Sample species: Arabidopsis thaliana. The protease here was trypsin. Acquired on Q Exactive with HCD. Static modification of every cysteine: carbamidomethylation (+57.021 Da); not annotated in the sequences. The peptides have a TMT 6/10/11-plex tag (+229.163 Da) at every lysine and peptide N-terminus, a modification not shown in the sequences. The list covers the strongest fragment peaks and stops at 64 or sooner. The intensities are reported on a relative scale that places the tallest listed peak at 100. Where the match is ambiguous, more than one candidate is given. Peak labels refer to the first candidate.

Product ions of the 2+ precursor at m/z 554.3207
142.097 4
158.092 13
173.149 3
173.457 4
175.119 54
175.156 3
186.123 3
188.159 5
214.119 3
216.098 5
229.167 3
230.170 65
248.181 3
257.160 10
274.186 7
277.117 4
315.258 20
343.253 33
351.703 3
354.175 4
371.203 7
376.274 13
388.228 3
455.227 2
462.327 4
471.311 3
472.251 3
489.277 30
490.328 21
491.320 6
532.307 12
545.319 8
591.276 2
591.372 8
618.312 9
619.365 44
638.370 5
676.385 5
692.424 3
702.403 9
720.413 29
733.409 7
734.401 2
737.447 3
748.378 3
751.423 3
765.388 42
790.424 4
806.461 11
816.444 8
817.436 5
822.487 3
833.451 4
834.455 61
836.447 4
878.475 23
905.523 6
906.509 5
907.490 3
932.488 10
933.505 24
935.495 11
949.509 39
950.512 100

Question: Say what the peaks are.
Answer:
- 158.092: y1-17
- 175.119: y1
- 186.123: internal NV-28
- 214.119: internal NV
- 216.098: internal TN
- 230.170: whole tag
- 257.160: y2-17
- 274.186: y2
- 277.117: internal FE
- 315.258: a1
- 343.253: b1
- 371.203: y3-17
- 388.228: y3
- 462.327: a2
- 472.251: y4-17
- 489.277: y4
- 545.319: precursor-18^2
- 591.372: a3
- 619.365: b3
- 702.403: b4-18
- 720.413: b4
- 765.388: y6
- 806.461: a5
- 816.444: b5-18
- 834.455: b5

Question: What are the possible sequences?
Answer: {"LFETNVR": "99%"}